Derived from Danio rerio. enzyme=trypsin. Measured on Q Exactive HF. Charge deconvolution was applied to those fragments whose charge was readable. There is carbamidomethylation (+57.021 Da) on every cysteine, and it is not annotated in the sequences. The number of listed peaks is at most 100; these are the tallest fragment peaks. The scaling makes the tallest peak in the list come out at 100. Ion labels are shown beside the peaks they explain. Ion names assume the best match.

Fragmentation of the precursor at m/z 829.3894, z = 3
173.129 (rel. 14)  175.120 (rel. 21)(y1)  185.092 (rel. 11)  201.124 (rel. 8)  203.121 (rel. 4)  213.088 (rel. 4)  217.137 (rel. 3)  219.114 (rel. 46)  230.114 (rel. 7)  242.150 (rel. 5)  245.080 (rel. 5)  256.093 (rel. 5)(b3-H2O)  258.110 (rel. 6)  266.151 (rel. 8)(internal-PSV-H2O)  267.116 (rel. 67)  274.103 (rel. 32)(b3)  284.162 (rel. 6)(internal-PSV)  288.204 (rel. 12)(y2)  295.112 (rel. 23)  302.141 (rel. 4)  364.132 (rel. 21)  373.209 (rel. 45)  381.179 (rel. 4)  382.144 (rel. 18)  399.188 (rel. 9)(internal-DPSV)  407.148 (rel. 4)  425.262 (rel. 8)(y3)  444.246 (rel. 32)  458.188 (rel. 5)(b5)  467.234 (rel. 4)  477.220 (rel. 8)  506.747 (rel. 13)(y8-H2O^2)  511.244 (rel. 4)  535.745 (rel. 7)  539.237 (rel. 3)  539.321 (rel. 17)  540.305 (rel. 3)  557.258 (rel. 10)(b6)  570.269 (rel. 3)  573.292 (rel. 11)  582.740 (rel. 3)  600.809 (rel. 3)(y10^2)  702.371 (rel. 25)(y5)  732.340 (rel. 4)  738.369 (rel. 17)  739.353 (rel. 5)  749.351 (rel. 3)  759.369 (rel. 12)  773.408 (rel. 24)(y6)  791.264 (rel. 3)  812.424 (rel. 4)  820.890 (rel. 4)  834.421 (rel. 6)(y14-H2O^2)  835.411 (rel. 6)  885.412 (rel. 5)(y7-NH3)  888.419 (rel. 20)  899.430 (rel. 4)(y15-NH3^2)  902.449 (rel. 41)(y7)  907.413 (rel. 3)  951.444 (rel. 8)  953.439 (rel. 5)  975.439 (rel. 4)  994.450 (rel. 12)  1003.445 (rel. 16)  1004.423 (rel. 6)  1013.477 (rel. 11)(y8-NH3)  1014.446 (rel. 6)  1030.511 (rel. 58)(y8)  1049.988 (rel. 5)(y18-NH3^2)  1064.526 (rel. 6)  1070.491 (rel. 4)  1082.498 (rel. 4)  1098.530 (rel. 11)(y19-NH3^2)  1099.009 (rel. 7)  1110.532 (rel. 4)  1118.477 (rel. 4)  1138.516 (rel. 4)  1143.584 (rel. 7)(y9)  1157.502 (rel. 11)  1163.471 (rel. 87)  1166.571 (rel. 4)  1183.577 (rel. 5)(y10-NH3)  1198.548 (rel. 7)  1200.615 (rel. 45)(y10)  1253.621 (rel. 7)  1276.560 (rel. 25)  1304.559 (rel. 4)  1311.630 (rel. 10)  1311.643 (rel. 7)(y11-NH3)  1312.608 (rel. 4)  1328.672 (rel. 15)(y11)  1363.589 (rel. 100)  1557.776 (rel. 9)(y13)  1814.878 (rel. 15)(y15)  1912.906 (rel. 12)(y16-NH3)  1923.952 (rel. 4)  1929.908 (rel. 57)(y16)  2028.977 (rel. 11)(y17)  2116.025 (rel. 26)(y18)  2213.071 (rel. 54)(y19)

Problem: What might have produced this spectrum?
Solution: TGDPSVDEQTQQGLQEAYNHIR (prob. 0.99)

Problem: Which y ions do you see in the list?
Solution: y1, y2, y3, y5, y6, y7, y8, y9, y10, y11, y13, y15, y16, y17, y18 and y19.

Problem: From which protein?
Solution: Nesprin-3 (syne3, X1WGA9), residues 184 to 205.

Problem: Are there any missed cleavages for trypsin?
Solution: None.

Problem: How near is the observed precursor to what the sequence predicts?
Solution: Referenced to the computed m/z of 829.3896, the error is -0.2 ppm.